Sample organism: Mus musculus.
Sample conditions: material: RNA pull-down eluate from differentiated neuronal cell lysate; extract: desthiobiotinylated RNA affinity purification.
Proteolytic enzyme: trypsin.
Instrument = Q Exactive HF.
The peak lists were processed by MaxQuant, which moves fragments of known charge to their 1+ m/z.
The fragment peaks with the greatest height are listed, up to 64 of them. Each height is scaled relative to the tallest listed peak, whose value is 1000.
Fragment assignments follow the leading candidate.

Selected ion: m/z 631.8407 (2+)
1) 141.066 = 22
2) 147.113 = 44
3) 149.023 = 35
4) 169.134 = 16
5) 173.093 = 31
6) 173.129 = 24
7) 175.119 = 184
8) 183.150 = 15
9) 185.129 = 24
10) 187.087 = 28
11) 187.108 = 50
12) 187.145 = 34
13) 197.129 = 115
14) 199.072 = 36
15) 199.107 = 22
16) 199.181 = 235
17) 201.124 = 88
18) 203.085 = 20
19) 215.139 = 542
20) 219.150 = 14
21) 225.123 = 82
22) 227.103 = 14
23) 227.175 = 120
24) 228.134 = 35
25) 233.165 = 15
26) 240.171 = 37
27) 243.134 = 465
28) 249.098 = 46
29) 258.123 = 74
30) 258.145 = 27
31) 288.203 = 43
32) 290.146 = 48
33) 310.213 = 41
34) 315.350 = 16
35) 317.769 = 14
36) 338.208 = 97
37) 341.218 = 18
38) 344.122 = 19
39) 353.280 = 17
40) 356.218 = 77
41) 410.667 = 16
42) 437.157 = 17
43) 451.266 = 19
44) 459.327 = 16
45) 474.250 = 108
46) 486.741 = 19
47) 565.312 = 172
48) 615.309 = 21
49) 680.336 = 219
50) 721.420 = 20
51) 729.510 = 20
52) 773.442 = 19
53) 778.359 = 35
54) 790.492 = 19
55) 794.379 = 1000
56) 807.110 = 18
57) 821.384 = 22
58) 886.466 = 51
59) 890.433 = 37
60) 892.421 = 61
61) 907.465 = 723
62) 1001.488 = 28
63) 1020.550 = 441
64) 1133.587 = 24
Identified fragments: 175.119 y1, 288.203 y2, 451.266 y3, 565.312 y4, 680.336 y5, 794.379 y6, 907.465 y7, 1020.550 y8, 243.134 b2, 356.218 b3, 890.433 y7-NH3, 225.123 b2-H2O, 338.208 b3-H2O, 215.139 a2, 199.181 int. LL-CO, 227.175 int. LL, 228.134 int. LN, 341.218 int. LLN, 344.122 int. NDN
Suggested sequence: ELLLNDNYLR
Confidence in the match: 0.99
Next best: none
Mods: none | Calculated monoisotopic mass: 1261.6667 Da | Explained intensity: 75% | Cleavages seen: 8 of 9 | Protein: CCR4-NOT transcription complex subunit 6-like (Cnot6l, Q8VEG6) | Residues: 106-115 | Precursor neutral mass: 1261.667 Da